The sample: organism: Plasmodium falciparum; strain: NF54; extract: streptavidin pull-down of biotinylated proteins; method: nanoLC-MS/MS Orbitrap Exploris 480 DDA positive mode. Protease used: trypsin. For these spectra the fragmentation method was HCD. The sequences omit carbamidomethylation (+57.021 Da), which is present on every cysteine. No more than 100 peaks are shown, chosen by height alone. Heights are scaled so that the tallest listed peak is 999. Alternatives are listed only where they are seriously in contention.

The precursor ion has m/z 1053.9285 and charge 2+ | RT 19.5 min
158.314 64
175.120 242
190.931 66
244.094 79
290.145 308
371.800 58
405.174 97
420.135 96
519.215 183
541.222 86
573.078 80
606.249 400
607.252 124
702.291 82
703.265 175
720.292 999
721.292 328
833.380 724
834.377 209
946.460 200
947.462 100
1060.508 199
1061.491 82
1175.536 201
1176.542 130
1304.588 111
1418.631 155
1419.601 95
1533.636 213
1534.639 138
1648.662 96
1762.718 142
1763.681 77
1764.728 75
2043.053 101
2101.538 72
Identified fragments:
175.120	y(1) +R
290.145	y(2) +D
405.174	y(3) +D
519.215	y(4) +N
606.249	y(5) +S
720.292	y(6) +N
833.380	y(7) +I
946.460	y(8) +I
1060.508	y(9) +N
1175.536	y(10) +D
1304.588	y(11) +E
1418.631	y(12) +N
1533.636	y(13) +D
1648.662	y(14) +D
1762.718	y(15) +N
244.094	b(3) +GDA
702.291	y(6)-H2O
703.265	y(6)-NH3
607.252	y(5)+i
721.292	y(6)+i
834.377	y(7)+i
947.462	y(8)+i
1176.542	y(10)+i
1534.639	y(13)+i
Leading candidate: GDATNDDNEDNIINSNDDR (confidence 99%)
Modifications: none | Precursor mass error: +2.6 ppm | Bond coverage: 16 of 18 | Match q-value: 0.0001 | Observed mass: 2105.842 Da